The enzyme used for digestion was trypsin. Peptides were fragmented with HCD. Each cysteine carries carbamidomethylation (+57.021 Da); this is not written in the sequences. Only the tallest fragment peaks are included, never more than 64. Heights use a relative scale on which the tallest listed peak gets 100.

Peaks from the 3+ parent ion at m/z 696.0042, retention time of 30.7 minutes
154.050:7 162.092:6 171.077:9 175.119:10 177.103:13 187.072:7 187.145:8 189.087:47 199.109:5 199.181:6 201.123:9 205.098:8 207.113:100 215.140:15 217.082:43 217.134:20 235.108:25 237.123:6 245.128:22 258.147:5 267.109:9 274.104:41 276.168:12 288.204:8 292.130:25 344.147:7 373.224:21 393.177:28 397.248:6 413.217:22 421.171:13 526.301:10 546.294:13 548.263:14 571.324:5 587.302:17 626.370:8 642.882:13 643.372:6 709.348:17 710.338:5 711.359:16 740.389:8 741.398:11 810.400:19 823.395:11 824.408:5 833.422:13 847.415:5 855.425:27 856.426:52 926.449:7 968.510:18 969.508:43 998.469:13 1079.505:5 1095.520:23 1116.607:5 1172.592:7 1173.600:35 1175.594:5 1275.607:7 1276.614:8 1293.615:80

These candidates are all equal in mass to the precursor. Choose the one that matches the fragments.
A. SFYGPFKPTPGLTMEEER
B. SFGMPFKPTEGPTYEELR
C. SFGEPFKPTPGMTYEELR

Answer: C (SFGEPFKPTPGMTYEELR). Looking at matched b and y ions, we get 3 for A, 9 for B and 16 for C.

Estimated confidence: 0.99
Marked peaks: y1+ (175.119), a2+ (207.113), b2+ (235.108), y2+ (288.204), b3+ (292.130), PFK internal (373.224), a4+ (393.177), b4+ (421.171), y4+ (546.294), y9++ (548.263), PFKPT internal (571.324), y5+ (709.348), y12++ (711.359), y6+ (810.400), y14-H2O++ (824.408), y14++ (833.422), y16++ (926.449), y8+ (998.469), y9+ (1095.520), y11-H2O+ (1275.607), b12+ (1276.614), y11+ (1293.615)